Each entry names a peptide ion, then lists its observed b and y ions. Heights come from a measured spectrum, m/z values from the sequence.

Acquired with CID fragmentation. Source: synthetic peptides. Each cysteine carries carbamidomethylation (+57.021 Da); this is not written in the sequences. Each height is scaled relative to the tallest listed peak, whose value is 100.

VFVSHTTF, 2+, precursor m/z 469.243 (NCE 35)
166.086 15 <y1>, 247.144 46 <b2>, 253.124 1 <y4²⁺>, 267.134 3 <y2>, 336.179 1 <b6²⁺>
346.174 8 <y6²⁺>, 346.213 8 <b3>, 368.182 2 <y3>, 386.703 7 <b7²⁺>, 419.708 4 <y7²⁺>
433.245 2 <b4>, 505.241 3 <y4>, 570.303 2 <b5>, 592.273 21 <y5>, 671.351 3 <b6>
691.341 100 <y6>, 772.399 30 <b7>, 838.409 9 <y7>

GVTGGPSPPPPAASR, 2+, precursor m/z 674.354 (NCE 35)
258.145 1 <b3>, 262.151 2 <y2>, 315.166 1 <b4>, 333.188 2 <y3>, 348.195 2 <y7²⁺>
372.188 7 <b5>, 396.722 40 <y8²⁺>, 404.225 1 <y4>, 440.238 1 <y9²⁺>, 469.241 2 <b6>
488.764 25 <y10²⁺>, 501.278 5 <y5>, 517.275 9 <y11²⁺>, 545.786 10 <y12²⁺>, 556.273 29 <b7>
596.309 35 <y13²⁺>, 598.331 9 <y6>, 645.844 1 <y14²⁺>, 653.325 6 <b8>, 695.383 18 <y7>
750.378 3 <b9>, 792.436 100 <y8>, 847.431 2 <b10>, 879.468 4 <y9>, 944.484 1 <b11>
976.521 32 <y10>, 1015.521 3 <b12>, 1033.542 5 <y11>, 1086.558 4 <b13>, 1090.564 3 <y12>
1173.590 2 <b14>, 1191.612 1 <y13>

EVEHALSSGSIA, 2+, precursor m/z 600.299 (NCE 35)
203.139 10 <y2>, 229.118 1 <b2>, 290.171 2 <y3>, 340.174 1 <b6²⁺>, 347.193 9 <y4>
358.161 1 <b3>, 421.722 1 <y9²⁺>, 427.206 1 <b8²⁺>, 434.225 15 <y5>, 455.717 1 <b9²⁺>
486.243 2 <y10²⁺>, 495.220 2 <b4>, 499.233 21 <b10²⁺>, 521.257 31 <y6>, 555.775 100 <b11²⁺>
566.257 3 <b5>, 634.341 4 <y7>, 679.341 43 <b6>, 705.378 2 <y8>, 766.373 22 <b7>
842.437 1 <y9>, 853.405 14 <b8>, 910.427 8 <b9>, 971.479 4 <y10>, 997.458 43 <b10>
1110.543 1 <b11>

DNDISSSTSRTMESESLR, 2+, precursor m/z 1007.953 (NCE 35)
288.203 1 <y2>, 345.104 2 <b3>, 375.235 4 <y3>, 458.188 1 <b4>, 504.278 1 <y4>
532.236 1 <b10²⁺>, 545.220 1 <b5>, 554.774 1 <y9²⁺>, 582.760 1 <b11²⁺>, 591.310 10 <y5>
598.290 1 <y10²⁺>, 632.252 1 <b6>, 648.814 1 <y11²⁺>, 692.330 2 <y12²⁺>, 712.802 1 <b13²⁺>
719.284 1 <b7>, 720.352 2 <y6>, 735.846 2 <y13²⁺>, 756.318 1 <b14²⁺>, 779.362 3 <y14²⁺>
820.839 2 <b15²⁺>, 835.904 86 <y15²⁺>, 851.393 3 <y7>, 864.355 1 <b16²⁺>, 893.418 4 <y16²⁺>
907.364 1 <b9>, 920.897 1 <b17²⁺>, 950.439 100 <y17²⁺>, 952.440 7 <y8>, 1063.465 2 <b10>
1108.542 1 <y9>, 1164.513 1 <b11>, 1195.574 1 <y10>, 1295.553 1 <b12>, 1296.621 2 <y11>
1383.653 1 <y12>, 1424.596 8 <b13>, 1470.685 1 <y13>, 1511.628 1 <b14>, 1557.717 1 <y14>
1640.670 5 <b15>, 1727.703 1 <b16>, 1840.786 2 <b17>

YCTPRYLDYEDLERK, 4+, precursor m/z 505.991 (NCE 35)
144.757 1 <y3³⁺>, 147.113 1 <y1>, 152.111 1 <y2²⁺>, 182.452 1 <y4³⁺>, 273.174 13 <y4²⁺>
303.214 3 <y2>, 318.163 1 <y7³⁺>, 324.101 8 <b2>, 330.687 7 <y5²⁺>, 339.655 1 <b5²⁺>
356.505 1 <y8³⁺>, 394.200 1 <y9³⁺>, 395.209 1 <y6²⁺>, 421.187 16 <b6²⁺>, 425.149 2 <b3>
432.257 5 <y3>, 448.554 1 <y10³⁺>, 476.740 10 <y7²⁺>, 477.729 6 <b7²⁺>, 500.588 1 <y11³⁺>
522.202 1 <b4>, 532.939 20 <y12³⁺>, 534.254 4 <y8²⁺>, 535.242 5 <b8²⁺>, 545.341 2 <y4>
566.621 100 <y13³⁺>, 590.796 1 <y9²⁺>, 616.774 2 <b9²⁺>, 619.965 1 <y14³⁺>, 625.617 1 <b14³⁺>
660.367 5 <y5>, 672.328 2 <y10²⁺>, 678.303 1 <b5>, 681.295 2 <b10²⁺>, 738.809 8 <b11²⁺>
750.378 1 <y11²⁺>, 789.410 1 <y6>, 795.351 1 <b12²⁺>, 798.904 2 <y12²⁺>, 841.366 1 <b6>
849.428 1 <y13²⁺>, 859.872 1 <b13²⁺>, 937.923 1 <b14²⁺>, 952.473 1 <y7>, 954.450 1 <b7>
1067.500 1 <y8>, 1069.477 1 <b8>, 1232.541 1 <b9>, 1343.648 1 <y10>, 1361.583 1 <b10>
1476.610 1 <b11>, 1589.694 1 <b12>

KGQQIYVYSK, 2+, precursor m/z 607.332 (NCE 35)
186.124 3 <b2>, 234.145 30 <y2>, 278.166 1 <b5²⁺>, 314.182 6 <b3>, 359.698 2 <b6²⁺>
397.208 57 <y3>, 409.232 3 <b7²⁺>, 442.241 2 <b4>, 450.745 1 <y7²⁺>, 490.764 1 <b8²⁺>
496.277 26 <y4>, 514.774 3 <y8²⁺>, 534.280 2 <b9²⁺>, 555.325 23 <b5>, 659.340 43 <y5>
718.388 23 <b6>, 772.424 24 <y6>, 817.457 79 <b7>, 900.483 20 <y7>, 980.520 70 <b8>
1028.541 11 <y8>, 1067.552 39 <b9>, 1085.563 100 <y9>

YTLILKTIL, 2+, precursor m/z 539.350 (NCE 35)
245.186 16 <y2>, 265.118 29 <b2>, 294.210 4 <y5²⁺>, 346.234 2 <y3>, 350.752 2 <y6²⁺>
378.202 8 <b3>, 407.294 10 <y7²⁺>, 417.260 10 <b7²⁺>, 457.818 6 <y8²⁺>, 473.802 100 <b8²⁺>
474.329 100 <y4>, 491.286 28 <b4>, 587.413 43 <y5>, 604.370 11 <b5>, 700.497 34 <y6>
732.465 12 <b6>, 813.581 69 <y7>, 833.513 33 <b7>, 914.628 5 <y8>, 946.597 63 <b8>

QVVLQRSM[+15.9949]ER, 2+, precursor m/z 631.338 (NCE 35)
228.134 11 <b2>, 304.162 16 <y2>, 327.203 37 <b3>, 347.669 4 <y5²⁺>, 406.243 5 <b7²⁺>
411.698 7 <y6²⁺>, 440.287 10 <b4>, 451.197 19 <y3>, 468.240 13 <y7²⁺>, 517.774 23 <y8²⁺>
538.229 46 <y4>, 544.282 49 <b9²⁺>, 567.308 31 <y9²⁺>, 568.345 18 <b5>, 694.330 8 <y5>
724.446 29 <b6>, 811.478 12 <b7>, 822.389 9 <y6>, 935.473 7 <y7>, 958.514 14 <b8>
1034.541 6 <y8>, 1087.556 100 <b9>, 1133.609 2 <y9>

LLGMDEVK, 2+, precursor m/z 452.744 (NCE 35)
147.113 1 <y1>, 227.175 24 <b2>, 246.181 3 <y2>, 284.197 1 <b3>, 311.149 1 <y5²⁺>
339.660 2 <y6²⁺>, 375.224 1 <y3>, 396.202 3 <y7²⁺>, 415.237 1 <b4>, 490.251 3 <y4>
530.264 1 <b5>, 621.291 2 <y5>, 659.307 2 <b6>, 678.313 100 <y6>, 758.375 2 <b7>
791.397 7 <y7>

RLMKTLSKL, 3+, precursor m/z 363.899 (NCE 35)
132.102 6 <y1>, 174.118 1 <y3²⁺>, 201.120 1 <b3²⁺>, 230.660 3 <y4²⁺>, 260.197 4 <y2>
265.168 3 <b4²⁺>, 270.192 5 <b2>, 281.184 22 <y5²⁺>, 315.691 11 <b5²⁺>, 347.229 29 <y3>
372.233 2 <b6²⁺>, 401.233 22 <b3>, 410.752 1 <y7²⁺>, 415.749 3 <b7²⁺>, 460.313 27 <y4>
467.294 1 <y8²⁺>, 479.797 43 <b8²⁺>, 529.328 100 <b4>, 561.361 16 <y5>, 630.376 1 <b5>
689.456 1 <y6>, 743.460 1 <b6>, 820.496 1 <y7>, 830.492 1 <b7>

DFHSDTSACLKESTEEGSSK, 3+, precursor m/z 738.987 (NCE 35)
244.100 1 <b4²⁺>, 254.124 1 <y5²⁺>, 263.103 1 <b2>, 318.645 1 <y6²⁺>, 321.177 2 <y3>
352.138 1 <b6²⁺>, 369.169 2 <y7²⁺>, 378.198 7 <y4>, 400.162 12 <b3>, 431.172 1 <b8²⁺>
477.207 2 <y9²⁺>, 487.194 7 <b4>, 507.241 7 <y5>, 511.188 3 <b9²⁺>, 541.254 8 <y10²⁺>
597.796 6 <y11²⁺>, 602.221 6 <b5>, 636.284 4 <y6>, 696.298 10 <b12²⁺>, 703.268 9 <b6>
713.330 5 <y13²⁺>, 737.331 1 <y7>, 756.846 8 <y14²⁺>, 790.300 3 <b7>, 790.338 3 <b14²⁺>
807.370 20 <y15²⁺>, 824.363 17 <y8>, 854.860 3 <b15²⁺>, 861.337 5 <b8>, 864.883 16 <y16²⁺>
908.399 100 <y17²⁺>, 919.381 7 <b16²⁺>, 947.892 3 <b17²⁺>, 953.406 31 <y9>, 976.929 8 <y18²⁺>
1021.368 8 <b9>, 1034.924 3 <b19²⁺>, 1050.463 1 <y19²⁺>, 1081.501 11 <y10>, 1134.452 11 <b10>
1194.585 4 <y11>, 1262.547 2 <b11>, 1391.590 1 <b12>, 1425.653 1 <y13>, 1478.622 1 <b13>

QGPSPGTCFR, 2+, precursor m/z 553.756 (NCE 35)
175.119 4 <y1>, 186.087 2 <b2>, 283.140 1 <b3>, 322.187 6 <y2>, 369.174 50 <y6²⁺>
370.172 9 <b4>, 412.690 2 <y7²⁺>, 461.216 43 <y8²⁺>, 467.225 2 <b5>, 482.218 16 <y3>
489.727 7 <y9²⁺>, 524.246 3 <b6>, 583.266 7 <y4>, 625.294 1 <b7>, 640.287 10 <y5>
737.340 100 <y6>, 785.325 1 <b8>, 824.372 2 <y7>, 921.425 11 <y8>, 932.393 1 <b9>
978.446 4 <y9>